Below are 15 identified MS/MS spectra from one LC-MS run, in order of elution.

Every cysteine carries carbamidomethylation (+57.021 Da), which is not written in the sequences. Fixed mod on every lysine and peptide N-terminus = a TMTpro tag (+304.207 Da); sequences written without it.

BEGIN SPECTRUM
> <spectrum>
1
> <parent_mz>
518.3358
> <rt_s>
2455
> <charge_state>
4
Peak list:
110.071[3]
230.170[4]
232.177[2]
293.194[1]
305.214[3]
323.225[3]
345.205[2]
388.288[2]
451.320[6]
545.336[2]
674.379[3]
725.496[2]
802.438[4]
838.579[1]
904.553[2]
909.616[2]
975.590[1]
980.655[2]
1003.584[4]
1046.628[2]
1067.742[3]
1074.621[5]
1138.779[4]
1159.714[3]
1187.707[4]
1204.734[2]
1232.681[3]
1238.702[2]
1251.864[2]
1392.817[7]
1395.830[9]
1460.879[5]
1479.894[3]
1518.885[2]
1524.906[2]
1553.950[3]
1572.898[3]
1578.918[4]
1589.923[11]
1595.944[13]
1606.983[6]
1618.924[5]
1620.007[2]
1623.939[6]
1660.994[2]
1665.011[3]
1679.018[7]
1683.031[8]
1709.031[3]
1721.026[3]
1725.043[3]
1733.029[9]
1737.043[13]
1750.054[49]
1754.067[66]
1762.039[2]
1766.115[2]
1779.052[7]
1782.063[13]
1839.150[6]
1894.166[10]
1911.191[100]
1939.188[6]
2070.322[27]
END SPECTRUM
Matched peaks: tag ion at 305.214 | y1+ at 451.320 | b2-NH3+ at 545.336 | b3-NH3+ at 674.379 | b4-NH3+ at 802.438 | a6+ at 975.590 | b6+ at 1003.584 | a7+ at 1046.628 | y4+ at 1067.742 | b7+ at 1074.621 | y5+ at 1138.779 | a8+ at 1159.714 | b8+ at 1187.707 | y6+ at 1251.864 | b9+ at 1620.007 | parent+ at 2070.322
First choice: TREQLAALKK
Probability: 90%
Formula: C74[13C]21H167N19[15N]6O24 | Explained intensity: 15% | Backbone bonds with an ion: 6 of 9 | Organism: Rattus norvegicus

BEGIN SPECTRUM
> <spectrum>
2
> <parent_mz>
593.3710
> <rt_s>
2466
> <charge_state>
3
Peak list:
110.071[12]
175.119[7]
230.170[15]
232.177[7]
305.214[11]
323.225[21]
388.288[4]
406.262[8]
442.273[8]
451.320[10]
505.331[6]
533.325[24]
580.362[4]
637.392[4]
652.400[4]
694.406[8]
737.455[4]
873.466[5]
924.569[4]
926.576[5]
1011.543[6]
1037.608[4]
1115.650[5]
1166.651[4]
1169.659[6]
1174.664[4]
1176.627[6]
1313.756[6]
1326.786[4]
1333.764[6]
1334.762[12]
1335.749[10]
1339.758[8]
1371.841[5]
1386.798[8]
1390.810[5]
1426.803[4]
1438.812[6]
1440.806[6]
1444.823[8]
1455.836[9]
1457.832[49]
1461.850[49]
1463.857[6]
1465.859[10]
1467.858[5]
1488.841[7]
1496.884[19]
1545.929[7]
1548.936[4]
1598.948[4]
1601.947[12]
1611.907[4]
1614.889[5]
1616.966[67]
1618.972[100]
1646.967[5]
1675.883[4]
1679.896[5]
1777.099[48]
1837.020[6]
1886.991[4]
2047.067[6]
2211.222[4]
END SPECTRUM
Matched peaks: tag ion at 305.214 | b1+ at 406.262 | y1+ at 451.320 | b2+ at 505.331 | y2+ at 580.362 | y5++ at 637.392 | b3+ at 652.400 | y3+ at 694.406
First choice: TVFKNEK
Probability: 90%
Formula: C63[13C]21H139N13[15N]6O21 | Explained intensity: 7% | Backbone bonds with an ion: 6 of 6 | Organism: Rattus norvegicus

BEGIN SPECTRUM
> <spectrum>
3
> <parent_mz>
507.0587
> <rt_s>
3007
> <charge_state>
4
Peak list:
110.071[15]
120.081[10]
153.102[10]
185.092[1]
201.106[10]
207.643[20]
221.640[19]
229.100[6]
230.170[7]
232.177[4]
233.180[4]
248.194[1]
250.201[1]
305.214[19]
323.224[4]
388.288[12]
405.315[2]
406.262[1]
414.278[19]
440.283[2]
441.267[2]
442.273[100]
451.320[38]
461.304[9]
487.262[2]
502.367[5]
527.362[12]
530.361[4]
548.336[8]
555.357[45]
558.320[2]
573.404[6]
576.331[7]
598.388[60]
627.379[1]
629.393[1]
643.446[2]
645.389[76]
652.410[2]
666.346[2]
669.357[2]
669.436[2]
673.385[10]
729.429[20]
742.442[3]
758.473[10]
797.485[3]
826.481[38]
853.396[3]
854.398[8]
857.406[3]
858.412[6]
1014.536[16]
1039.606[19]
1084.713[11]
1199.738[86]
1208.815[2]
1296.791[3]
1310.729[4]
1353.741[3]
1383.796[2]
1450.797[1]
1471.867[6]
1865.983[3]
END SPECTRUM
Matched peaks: immonium H at 110.071 | immonium F at 120.081 | internal-PM-CO at 201.106 | b1++ at 221.640 | internal-PM at 229.100 | tag ion at 305.214 | a1+ at 414.278 | b1+ at 442.273 | y1+ at 451.320 | internal-PK-CO at 502.367 | a2+ at 527.362 | internal-PK at 530.361 | internal-KD at 548.336 | b2+ at 555.357 | y2+ at 598.388 | internal-LPK at 643.446 | internal-PKD at 645.389 | b3+ at 652.410 | y3+ at 729.429 | internal-PKDP at 742.442 | internal-LPKD at 758.473 | y4+ at 826.481 | b4+ at 1084.713 | b5+ at 1199.738 | b6+ at 1296.791
First choice: HLPKDPMFK
Probability: 99%
Formula: C76[13C]21H156N16[15N]6O21S | Explained intensity: 76% | Backbone bonds with an ion: 8 of 8

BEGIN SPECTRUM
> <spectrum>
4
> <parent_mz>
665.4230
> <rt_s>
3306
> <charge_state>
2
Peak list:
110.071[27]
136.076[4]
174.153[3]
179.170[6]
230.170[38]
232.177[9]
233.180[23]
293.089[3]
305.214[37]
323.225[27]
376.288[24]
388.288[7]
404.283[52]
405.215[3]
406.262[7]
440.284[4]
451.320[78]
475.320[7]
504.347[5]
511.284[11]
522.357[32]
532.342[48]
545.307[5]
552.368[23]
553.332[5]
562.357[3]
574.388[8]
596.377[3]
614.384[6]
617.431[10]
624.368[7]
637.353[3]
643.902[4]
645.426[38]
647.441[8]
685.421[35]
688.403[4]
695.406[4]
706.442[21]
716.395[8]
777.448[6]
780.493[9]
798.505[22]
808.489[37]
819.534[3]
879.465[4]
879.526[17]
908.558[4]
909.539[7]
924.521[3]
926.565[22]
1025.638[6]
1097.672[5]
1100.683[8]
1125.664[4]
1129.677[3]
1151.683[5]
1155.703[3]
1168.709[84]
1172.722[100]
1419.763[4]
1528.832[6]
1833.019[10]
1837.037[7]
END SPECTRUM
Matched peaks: immonium Y at 136.076 | tag ion at 305.214 | y1+ at 451.320 | a3+ at 504.347 | b3+ at 532.342 | y2-H2O+ at 596.377 | y2+ at 614.384 | a4+ at 617.431 | b4+ at 645.426 | y3+ at 685.421 | y4-H2O+ at 780.493 | y4+ at 798.505 | b6+ at 879.526
First choice: GAVLAYK
Probability: 90%
Formula: C50[13C]14H106N10[15N]4O15 | Explained intensity: 30% | Backbone bonds with an ion: 4 of 6 | Organism: Rattus norvegicus

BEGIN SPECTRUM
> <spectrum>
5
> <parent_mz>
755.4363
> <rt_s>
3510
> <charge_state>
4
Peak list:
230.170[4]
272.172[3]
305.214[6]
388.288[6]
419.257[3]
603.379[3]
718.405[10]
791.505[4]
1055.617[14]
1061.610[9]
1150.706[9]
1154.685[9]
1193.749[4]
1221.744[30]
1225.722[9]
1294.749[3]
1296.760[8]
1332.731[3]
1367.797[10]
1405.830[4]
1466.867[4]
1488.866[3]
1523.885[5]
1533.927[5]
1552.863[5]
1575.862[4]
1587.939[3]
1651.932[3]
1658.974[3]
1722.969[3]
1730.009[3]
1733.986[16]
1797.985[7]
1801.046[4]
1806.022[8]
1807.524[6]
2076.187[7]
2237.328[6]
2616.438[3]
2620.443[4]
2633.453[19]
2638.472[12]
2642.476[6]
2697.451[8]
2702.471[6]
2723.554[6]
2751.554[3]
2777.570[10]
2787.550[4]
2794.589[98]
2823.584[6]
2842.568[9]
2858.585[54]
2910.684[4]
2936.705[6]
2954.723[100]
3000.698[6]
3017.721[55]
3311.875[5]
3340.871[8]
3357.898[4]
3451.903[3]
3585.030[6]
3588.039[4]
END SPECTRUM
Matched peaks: y2+ at 272.172 | tag ion at 305.214 | b1+ at 419.257 | b3+ at 603.379 | b4+ at 718.405 | y4+ at 791.505 | y6+ at 1055.617 | b5+ at 1150.706 | y7+ at 1154.685 | a6+ at 1193.749 | b6+ at 1221.744 | y8+ at 1225.722 | y9+ at 1296.760 | y10+ at 1367.797 | b8+ at 1405.830 | y11+ at 1466.867 | b9-CH4SO+ at 1488.866 | b9+ at 1552.863 | b10-CH4SO+ at 1587.939 | b10+ at 1651.932 | b11-CH4SO+ at 1658.974 | b11+ at 1722.969 | b12-CH4SO+ at 1730.009 | y14-CH4SO+ at 1733.986 | y14+ at 1797.985 | b13-CH4SO+ at 1801.046 | y16-CH4SO+ at 2237.328
First choice: NLADKAPSM[Oxidation]VAAAVTYSKPR
Probability: 99%
Formula: C115[13C]21H227N29[15N]6O38S | Explained intensity: 27% | Backbone bonds with an ion: 14 of 19 | Organism: Rattus norvegicus

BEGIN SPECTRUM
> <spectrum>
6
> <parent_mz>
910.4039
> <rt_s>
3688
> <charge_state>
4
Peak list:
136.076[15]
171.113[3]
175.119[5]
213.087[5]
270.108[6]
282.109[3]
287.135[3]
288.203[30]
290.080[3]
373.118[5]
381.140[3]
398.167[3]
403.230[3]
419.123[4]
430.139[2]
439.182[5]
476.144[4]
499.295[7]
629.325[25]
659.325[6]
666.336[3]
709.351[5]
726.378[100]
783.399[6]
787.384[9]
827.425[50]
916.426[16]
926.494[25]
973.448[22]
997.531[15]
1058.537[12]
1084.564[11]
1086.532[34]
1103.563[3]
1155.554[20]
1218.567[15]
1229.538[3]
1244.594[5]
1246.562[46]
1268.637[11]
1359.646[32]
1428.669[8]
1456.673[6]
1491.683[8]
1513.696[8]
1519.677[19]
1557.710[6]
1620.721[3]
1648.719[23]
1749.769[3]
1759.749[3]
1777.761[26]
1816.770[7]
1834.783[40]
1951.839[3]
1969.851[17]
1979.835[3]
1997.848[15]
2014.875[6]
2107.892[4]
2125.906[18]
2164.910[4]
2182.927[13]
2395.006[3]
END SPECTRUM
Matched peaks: immonium Y at 136.076 | internal-GL at 171.113 | y1+ at 175.119 | internal-PD at 213.087 | internal-GPD at 270.108 | y2+ at 288.203 | internal-CE at 290.080 | internal-PDC at 373.118 | internal-QGPD at 398.167 | y3+ at 403.230 | internal-CEE at 419.123 | internal-GPDC at 430.139 | internal-PPED at 439.182 | internal-CEEG at 476.144 | b2+ at 499.295 | y5+ at 629.325 | b3+ at 659.325 | y6-NH3+ at 709.351 | y6+ at 726.378 | b4+ at 787.384 | y7+ at 827.425 | b5+ at 916.426 | y8+ at 926.494 | b6+ at 973.448 | y9+ at 997.531 | a7+ at 1058.537 | y10+ at 1084.564 | b7+ at 1086.532 | a8+ at 1218.567 | b8-NH3+ at 1229.538 | y11+ at 1244.594 | b8+ at 1246.562 | b9+ at 1359.646 | y13+ at 1456.673 | a10+ at 1491.683 | y14+ at 1513.696 | b10+ at 1519.677 | a11+ at 1620.721 | b11+ at 1648.719 | a12+ at 1749.769 | b12-H2O+ at 1759.749 | b12+ at 1777.761 | b13-H2O+ at 1816.770 | b13+ at 1834.783 | a14+ at 1969.851 | b14-H2O+ at 1979.835 | b14+ at 1997.848 | b15-H2O+ at 2107.892 | b15+ at 2125.906 | b16-H2O+ at 2164.910 | b16+ at 2182.927 | b18+ at 2395.006
First choice: GHCQEGLCICEEGYQGPDCSAVTPPEDLR
Probability: 99%
Formula: C143[13C]7H233N41[15N]2O54S4 | Explained intensity: 91% | Backbone bonds with an ion: 25 of 28 | Organism: Rattus norvegicus

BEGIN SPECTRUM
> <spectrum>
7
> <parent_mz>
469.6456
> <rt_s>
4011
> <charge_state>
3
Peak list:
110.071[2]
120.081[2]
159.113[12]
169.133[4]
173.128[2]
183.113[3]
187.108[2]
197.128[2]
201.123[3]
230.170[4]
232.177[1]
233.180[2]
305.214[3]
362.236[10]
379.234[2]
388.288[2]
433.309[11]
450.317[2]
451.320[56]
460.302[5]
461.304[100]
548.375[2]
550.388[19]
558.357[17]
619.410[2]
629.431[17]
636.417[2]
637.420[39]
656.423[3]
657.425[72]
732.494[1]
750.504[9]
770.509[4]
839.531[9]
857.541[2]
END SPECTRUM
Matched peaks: internal-SV-CO at 159.113 | internal-VP-CO at 169.133 | internal-IS-CO at 173.128 | internal-IS-H2O at 183.113 | internal-SV at 187.108 | internal-VP at 197.128 | internal-IS at 201.123 | tag ion at 305.214 | b1+ at 362.236 | a2+ at 433.309 | y1+ at 451.320 | b2+ at 461.304 | y2+ at 550.388 | b3+ at 558.357 | y3-H2O+ at 619.410 | a4+ at 629.431 | y3+ at 637.420 | b4+ at 657.425 | y4-H2O+ at 732.494 | y4+ at 750.504 | b5+ at 770.509 | b6-H2O+ at 839.531 | b6+ at 857.541
First choice: GVPVISVK
Probability: 99%
Formula: C53[13C]14H117N11[15N]4O16 | Explained intensity: 94% | Backbone bonds with an ion: 7 of 7 | Organism: Rattus norvegicus

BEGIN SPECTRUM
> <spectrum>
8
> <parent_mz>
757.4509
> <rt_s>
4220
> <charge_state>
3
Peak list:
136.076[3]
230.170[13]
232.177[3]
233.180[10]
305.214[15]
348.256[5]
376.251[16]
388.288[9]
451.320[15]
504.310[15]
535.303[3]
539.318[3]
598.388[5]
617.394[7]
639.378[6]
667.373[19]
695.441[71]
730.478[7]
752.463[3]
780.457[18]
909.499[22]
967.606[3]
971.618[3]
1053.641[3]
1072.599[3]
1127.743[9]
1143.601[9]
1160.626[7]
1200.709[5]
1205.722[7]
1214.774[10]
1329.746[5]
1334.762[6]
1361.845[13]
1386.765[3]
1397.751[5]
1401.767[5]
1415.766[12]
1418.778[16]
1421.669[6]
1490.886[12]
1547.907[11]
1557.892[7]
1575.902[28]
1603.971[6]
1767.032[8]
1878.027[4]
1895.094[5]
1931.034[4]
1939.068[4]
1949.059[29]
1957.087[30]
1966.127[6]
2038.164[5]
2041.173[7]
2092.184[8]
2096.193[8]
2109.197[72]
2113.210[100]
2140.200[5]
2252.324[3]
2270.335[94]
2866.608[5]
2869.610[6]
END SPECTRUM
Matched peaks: immonium Y at 136.076 | tag ion at 305.214 | a1+ at 348.256 | b1+ at 376.251 | y1+ at 451.320 | b2+ at 504.310 | y2+ at 598.388 | internal-SKP at 617.394 | a3+ at 639.378 | b3+ at 667.373 | y3+ at 695.441 | a4+ at 752.463 | b4+ at 780.457 | b5+ at 909.499 | y4+ at 1127.743 | b7+ at 1143.601 | y5+ at 1214.774 | y6+ at 1361.845 | y7+ at 1490.886 | a8+ at 1547.907 | b8-H2O+ at 1557.892 | b8+ at 1575.902 | y8+ at 1603.971 | y9+ at 1767.032 | y10+ at 1895.094 | parent+ at 2270.335
First choice: AQYIEFSKPFK
Probability: 99%
Formula: C90[13C]21H171N17[15N]6O26 | Explained intensity: 50% | Backbone bonds with an ion: 10 of 10 | Organism: Rattus norvegicus

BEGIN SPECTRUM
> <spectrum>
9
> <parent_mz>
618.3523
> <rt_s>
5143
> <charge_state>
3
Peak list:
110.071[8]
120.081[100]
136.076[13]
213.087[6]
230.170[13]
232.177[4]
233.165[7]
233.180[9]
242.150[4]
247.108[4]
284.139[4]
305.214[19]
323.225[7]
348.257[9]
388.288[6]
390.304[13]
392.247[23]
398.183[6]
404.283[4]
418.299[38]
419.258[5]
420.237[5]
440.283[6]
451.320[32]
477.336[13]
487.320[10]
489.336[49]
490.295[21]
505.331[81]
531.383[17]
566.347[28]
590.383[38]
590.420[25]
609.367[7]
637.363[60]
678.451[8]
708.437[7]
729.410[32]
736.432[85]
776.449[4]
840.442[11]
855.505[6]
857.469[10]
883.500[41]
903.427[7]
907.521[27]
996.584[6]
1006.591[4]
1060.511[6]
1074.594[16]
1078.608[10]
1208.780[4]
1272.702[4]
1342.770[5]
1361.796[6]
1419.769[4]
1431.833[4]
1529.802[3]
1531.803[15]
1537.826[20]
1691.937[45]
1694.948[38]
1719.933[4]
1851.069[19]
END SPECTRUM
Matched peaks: immonium F at 120.081 | immonium Y at 136.076 | tag ion at 305.214 | b1+ at 419.258 | y4-H2O++ at 420.237 | y1+ at 451.320 | b2+ at 490.295 | y2+ at 566.347 | a3+ at 609.367 | b3+ at 637.363 | a4+ at 708.437 | y3+ at 729.410 | b4+ at 736.432 | y4-NH3+ at 840.442 | a5+ at 855.505 | y4+ at 857.469 | b5+ at 883.500 | b6+ at 996.584
First choice: NAFVFLQYDK
Probability: 99%
Formula: C76[13C]14H135N15[15N]4O22 | Explained intensity: 43% | Backbone bonds with an ion: 9 of 9 | Organism: Rattus norvegicus

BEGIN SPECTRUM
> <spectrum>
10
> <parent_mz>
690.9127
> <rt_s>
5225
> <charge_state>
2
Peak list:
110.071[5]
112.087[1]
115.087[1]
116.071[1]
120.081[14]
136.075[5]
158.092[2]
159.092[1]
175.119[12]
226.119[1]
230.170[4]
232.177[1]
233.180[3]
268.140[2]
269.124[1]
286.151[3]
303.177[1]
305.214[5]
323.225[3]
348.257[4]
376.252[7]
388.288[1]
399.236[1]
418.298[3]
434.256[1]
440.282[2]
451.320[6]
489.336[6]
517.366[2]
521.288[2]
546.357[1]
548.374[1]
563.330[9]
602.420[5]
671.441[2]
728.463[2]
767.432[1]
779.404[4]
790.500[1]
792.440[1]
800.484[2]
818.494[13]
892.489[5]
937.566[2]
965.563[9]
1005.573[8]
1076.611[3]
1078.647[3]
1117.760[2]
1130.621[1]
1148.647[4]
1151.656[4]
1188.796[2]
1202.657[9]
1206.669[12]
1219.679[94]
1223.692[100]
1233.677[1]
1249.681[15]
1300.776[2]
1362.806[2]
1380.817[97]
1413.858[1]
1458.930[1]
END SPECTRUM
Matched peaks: immonium R-NH3 at 112.087 | immonium F at 120.081 | y1-NH3+ at 158.092 | y1+ at 175.119 | y2-NH3+ at 286.151 | y2+ at 303.177 | tag ion at 305.214 | a1+ at 348.257 | b1+ at 376.252 | y3-NH3+ at 399.236 | b2+ at 489.336 | y4+ at 563.330 | b3+ at 602.420 | b4-H2O+ at 671.441 | y6+ at 779.404 | a5+ at 790.500 | b5-H2O+ at 800.484 | b5+ at 818.494 | y7+ at 892.489 | a6+ at 937.566 | b6+ at 965.563 | y8+ at 1005.573 | b7+ at 1078.647 | parent+ at 1380.817
First choice: ALLSEFLQR
Probability: 99%
Formula: C57[13C]7H106N14[15N]2O17 | Explained intensity: 41% | Backbone bonds with an ion: 7 of 8 | Organism: Rattus norvegicus

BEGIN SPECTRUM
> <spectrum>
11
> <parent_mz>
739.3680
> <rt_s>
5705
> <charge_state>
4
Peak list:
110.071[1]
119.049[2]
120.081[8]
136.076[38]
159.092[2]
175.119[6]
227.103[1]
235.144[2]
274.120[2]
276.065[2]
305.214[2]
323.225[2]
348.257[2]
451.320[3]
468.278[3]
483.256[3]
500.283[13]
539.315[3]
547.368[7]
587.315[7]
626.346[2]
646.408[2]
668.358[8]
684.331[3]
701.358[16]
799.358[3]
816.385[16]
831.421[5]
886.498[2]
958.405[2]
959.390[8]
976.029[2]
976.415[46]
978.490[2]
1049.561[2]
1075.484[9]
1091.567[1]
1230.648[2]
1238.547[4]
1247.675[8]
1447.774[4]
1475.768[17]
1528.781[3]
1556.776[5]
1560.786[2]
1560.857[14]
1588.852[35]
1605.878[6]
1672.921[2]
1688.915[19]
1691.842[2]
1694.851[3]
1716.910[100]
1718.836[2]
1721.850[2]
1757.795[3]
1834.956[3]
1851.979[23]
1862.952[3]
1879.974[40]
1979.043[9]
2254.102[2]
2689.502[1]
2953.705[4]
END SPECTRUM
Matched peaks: immonium F at 120.081 | immonium Y at 136.076 | y1+ at 175.119 | internal-PE at 227.103 | internal-CD at 276.065 | tag ion at 305.214 | b1+ at 468.278 | y4-NH3+ at 483.256 | y4+ at 500.283 | b2+ at 539.315 | y5+ at 587.315 | b3+ at 668.358 | y6-NH3+ at 684.331 | y6+ at 701.358 | y7-NH3+ at 799.358 | y7+ at 816.385 | b4+ at 831.421 | y8-H2O+ at 958.405 | y8-NH3+ at 959.390 | y8+ at 976.415 | b5+ at 978.490 | y9+ at 1075.484 | b6+ at 1091.567 | b7-NH3+ at 1230.648 | y10+ at 1238.547 | b7+ at 1247.675 | a9+ at 1447.774 | b9+ at 1475.768 | a10+ at 1560.857 | b10+ at 1588.852 | a11+ at 1688.915 | b11+ at 1716.910 | a12+ at 1851.979 | b12-NH3+ at 1862.952 | b12+ at 1879.974 | b13+ at 1979.043 | b15+ at 2254.102
First choice: YAEYFLRPMLQYVCDNSPEVR
Probability: 99%
Formula: C127[13C]7H201N31[15N]2O38S2 | Explained intensity: 87% | Backbone bonds with an ion: 17 of 20 | Organism: Rattus norvegicus

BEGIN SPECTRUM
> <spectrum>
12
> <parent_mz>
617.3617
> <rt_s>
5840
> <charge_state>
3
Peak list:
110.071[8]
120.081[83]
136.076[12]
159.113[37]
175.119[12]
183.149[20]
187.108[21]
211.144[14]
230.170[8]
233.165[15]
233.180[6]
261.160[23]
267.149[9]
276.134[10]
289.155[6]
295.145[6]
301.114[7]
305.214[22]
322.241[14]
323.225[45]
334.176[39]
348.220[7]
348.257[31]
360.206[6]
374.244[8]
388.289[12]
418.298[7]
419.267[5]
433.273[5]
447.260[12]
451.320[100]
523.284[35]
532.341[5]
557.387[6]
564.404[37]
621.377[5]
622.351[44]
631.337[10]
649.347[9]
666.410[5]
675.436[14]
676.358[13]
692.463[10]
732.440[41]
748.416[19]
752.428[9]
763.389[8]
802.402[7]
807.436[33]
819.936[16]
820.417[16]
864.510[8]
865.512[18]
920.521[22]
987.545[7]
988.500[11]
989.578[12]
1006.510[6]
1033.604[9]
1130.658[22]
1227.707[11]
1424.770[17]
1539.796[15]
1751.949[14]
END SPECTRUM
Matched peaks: immonium F at 120.081 | y1+ at 175.119 | tag ion at 305.214 | b1+ at 433.273 | b3-H2O+ at 631.337 | b3+ at 649.347 | y6+ at 732.440 | b4+ at 748.416 | b7-H2O+ at 987.545 | y9+ at 989.578
First choice: QESVLGSIPLLSFR
Probability: 90%
Formula: C78[13C]7H141N19[15N]2O24 | Explained intensity: 20% | Backbone bonds with an ion: 6 of 13 | Organism: Rattus norvegicus

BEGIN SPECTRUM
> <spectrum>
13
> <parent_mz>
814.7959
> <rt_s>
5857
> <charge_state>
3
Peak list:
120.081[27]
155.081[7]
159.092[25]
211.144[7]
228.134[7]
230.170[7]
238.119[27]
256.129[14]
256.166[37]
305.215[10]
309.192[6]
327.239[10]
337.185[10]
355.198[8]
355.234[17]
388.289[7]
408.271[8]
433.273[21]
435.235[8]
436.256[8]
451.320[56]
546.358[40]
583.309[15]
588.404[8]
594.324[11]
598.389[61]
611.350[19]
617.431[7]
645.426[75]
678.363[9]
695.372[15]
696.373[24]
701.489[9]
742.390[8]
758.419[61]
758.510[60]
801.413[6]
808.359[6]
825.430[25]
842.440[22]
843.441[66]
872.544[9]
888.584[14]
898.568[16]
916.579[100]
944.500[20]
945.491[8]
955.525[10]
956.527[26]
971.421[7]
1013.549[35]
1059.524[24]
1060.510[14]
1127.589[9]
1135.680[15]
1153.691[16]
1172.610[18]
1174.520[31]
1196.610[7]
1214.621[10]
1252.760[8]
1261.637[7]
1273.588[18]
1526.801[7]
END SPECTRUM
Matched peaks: immonium F at 120.081 | internal-PG at 155.081 | immonium W at 159.092 | internal-GTP-H2O at 238.119 | internal-GTP at 256.129 | tag ion at 305.215 | internal-PGTV at 355.198 | b1+ at 433.273 | y1+ at 451.320 | b2+ at 546.358 | internal-PGTVLD at 583.309 | y2+ at 598.389 | a3+ at 617.431 | b3+ at 645.426 | y3+ at 758.419 | b4+ at 758.510 | a6+ at 888.584 | b6-H2O+ at 898.568 | b6+ at 916.579 | y4+ at 944.500 | y5+ at 1059.524 | b9-H2O+ at 1153.691 | y6+ at 1172.610 | b10-H2O+ at 1252.760 | y10+ at 1526.801
First choice: QIVIGTPGTVLDWCFK
Probability: 99%
Formula: C101[13C]14H182N22[15N]4O29S | Explained intensity: 57% | Backbone bonds with an ion: 11 of 15 | Organism: Rattus norvegicus

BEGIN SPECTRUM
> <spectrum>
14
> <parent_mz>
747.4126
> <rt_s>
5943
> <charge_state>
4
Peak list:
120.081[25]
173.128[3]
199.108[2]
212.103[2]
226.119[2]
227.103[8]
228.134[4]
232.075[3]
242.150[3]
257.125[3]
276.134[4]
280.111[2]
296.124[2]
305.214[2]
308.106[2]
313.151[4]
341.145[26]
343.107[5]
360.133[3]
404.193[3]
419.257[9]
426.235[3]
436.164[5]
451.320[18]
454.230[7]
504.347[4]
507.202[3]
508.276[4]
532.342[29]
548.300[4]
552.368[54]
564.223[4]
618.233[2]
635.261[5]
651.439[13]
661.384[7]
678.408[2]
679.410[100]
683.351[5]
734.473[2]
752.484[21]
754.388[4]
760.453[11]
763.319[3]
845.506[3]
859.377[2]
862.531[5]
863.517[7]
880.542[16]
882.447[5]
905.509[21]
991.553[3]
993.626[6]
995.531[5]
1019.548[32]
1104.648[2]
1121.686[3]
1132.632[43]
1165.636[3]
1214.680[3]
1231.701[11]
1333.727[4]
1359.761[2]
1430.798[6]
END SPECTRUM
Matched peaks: immonium F at 120.081 | internal-PE-CO at 199.108 | internal-PE at 227.103 | internal-NL at 228.134 | internal-AC at 232.075 | internal-QI at 242.150 | internal-QQ at 257.125 | internal-FQ at 276.134 | internal-CF-CO at 280.111 | tag ion at 305.214 | internal-CF at 308.106 | internal-PEN at 341.145 | internal-QAC at 360.133 | internal-FQQ at 404.193 | b1+ at 419.257 | internal-CFQ at 436.164 | y1+ at 451.320 | internal-PENL at 454.230 | a2+ at 504.347 | internal-QACF at 507.202 | b2+ at 532.342 | y2+ at 552.368 | internal-CFQQ at 564.223 | y3+ at 651.439 | b3+ at 679.410 | y4-H2O+ at 734.473 | y4+ at 752.484 | y5-H2O+ at 862.531 | y5-NH3+ at 863.517 | y5+ at 880.542 | b5+ at 905.509 | a6+ at 991.553 | y6+ at 993.626 | b6+ at 1019.548 | y7+ at 1121.686 | b7+ at 1132.632 | b8-NH3+ at 1214.680 | b8+ at 1231.701 | b9+ at 1359.761 | b10+ at 1430.798
First choice: NLFPENLVQACFQQIQTVTK
Probability: 99%
Formula: C122[13C]14H218N30[15N]4O38S | Explained intensity: 85% | Backbone bonds with an ion: 16 of 19

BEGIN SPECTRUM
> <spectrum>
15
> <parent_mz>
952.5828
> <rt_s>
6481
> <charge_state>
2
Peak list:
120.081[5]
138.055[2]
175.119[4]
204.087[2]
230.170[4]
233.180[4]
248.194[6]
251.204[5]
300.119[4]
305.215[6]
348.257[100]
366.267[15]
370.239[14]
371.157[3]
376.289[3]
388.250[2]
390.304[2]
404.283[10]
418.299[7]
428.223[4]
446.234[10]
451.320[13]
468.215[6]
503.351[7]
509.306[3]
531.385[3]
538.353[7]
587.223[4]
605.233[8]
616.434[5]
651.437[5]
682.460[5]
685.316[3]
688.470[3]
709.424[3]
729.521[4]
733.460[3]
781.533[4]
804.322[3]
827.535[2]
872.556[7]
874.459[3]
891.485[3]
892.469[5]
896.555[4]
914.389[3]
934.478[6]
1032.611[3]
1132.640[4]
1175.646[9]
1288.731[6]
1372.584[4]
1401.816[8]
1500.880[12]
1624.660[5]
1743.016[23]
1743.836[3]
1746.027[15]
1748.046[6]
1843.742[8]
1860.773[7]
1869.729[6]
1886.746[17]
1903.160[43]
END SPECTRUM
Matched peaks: y1+ at 175.119 | tag ion at 305.215 | a1+ at 376.289 | b1+ at 404.283 | b2+ at 503.351 | b3+ at 616.434 | b4+ at 729.521 | y8+ at 872.556 | b7+ at 1032.611 | y11+ at 1175.646 | y12+ at 1288.731 | y13+ at 1401.816 | y14+ at 1500.880
First choice: VVLLGMDILSALVTR
Probability: 90%
Formula: C80[13C]7H155N19[15N]2O23S | Explained intensity: 16% | Backbone bonds with an ion: 6 of 14 | Organism: Rattus norvegicus

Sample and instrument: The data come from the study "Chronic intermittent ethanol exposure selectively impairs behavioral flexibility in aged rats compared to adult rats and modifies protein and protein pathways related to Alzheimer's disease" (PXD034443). The biological material was derived from Rattus norvegicus. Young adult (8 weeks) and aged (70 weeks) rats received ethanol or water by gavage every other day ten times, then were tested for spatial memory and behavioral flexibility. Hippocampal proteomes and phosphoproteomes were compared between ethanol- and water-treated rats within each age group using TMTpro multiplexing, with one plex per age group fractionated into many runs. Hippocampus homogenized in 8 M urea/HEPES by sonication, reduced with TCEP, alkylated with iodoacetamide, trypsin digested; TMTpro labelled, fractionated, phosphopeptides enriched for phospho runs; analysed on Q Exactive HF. Conditions of this sample: material: hippocampus; time: aged (70 weeks old at start); tmt mix: ethanol gavage and water gavage rats; fraction: 5. The digest was prepared with trypsin. The experiment used Q Exactive HF as its mass spectrometer.